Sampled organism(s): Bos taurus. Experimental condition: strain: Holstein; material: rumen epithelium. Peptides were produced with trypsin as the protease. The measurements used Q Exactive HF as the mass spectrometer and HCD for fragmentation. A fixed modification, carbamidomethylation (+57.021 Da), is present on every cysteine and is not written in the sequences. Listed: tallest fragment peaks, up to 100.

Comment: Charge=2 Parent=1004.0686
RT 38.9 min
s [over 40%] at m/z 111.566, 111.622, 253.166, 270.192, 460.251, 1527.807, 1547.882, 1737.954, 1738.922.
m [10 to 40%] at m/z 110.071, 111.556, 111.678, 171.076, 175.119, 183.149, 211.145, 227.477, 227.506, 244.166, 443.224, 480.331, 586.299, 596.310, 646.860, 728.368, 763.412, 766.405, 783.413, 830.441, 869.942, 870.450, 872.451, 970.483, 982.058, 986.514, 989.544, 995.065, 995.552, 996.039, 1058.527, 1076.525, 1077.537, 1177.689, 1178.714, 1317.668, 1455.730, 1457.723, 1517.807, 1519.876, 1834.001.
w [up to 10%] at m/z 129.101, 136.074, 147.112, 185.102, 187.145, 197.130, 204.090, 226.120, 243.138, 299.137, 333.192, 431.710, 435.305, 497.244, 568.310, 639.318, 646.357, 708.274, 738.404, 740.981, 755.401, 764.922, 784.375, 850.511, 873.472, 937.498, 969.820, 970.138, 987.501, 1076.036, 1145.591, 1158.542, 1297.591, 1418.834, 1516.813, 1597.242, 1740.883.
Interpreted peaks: 175.119 -> y1; 460.251 -> y4; 830.441 -> y7; 1145.591 -> y10; 1317.668 -> y12; 1527.807 -> y14; 1737.954 -> y16; 270.192 -> b2; 480.331 -> b4; 1177.689 -> b11; 1418.834 -> b13; 1547.882 -> b14; 443.224 -> y4-NH3; 755.401 -> y14-H2O++; 253.166 -> b2-NH3; 995.065 -> parent-H2O++; 995.552 -> parent-NH3++; 183.149 -> int. PI-CO; 211.145 -> int. PI
Peptide call: LRPIPITASVEIQEPSTR, probability 99%
Elemental formula: C88H151N25O28 | Calculated mass: 2006.1160 Da | Matched intensity: 41% | Bond coverage: 8 of 17 | From protein: Integrin alpha-6 (ITGA6, E1BFQ6) | Residues: 616-633 | Order not fixed by the main ion series: L1-R2, P3-I4, P5-I6, T7-A8, S9-E11, I12-Q13, P15-T17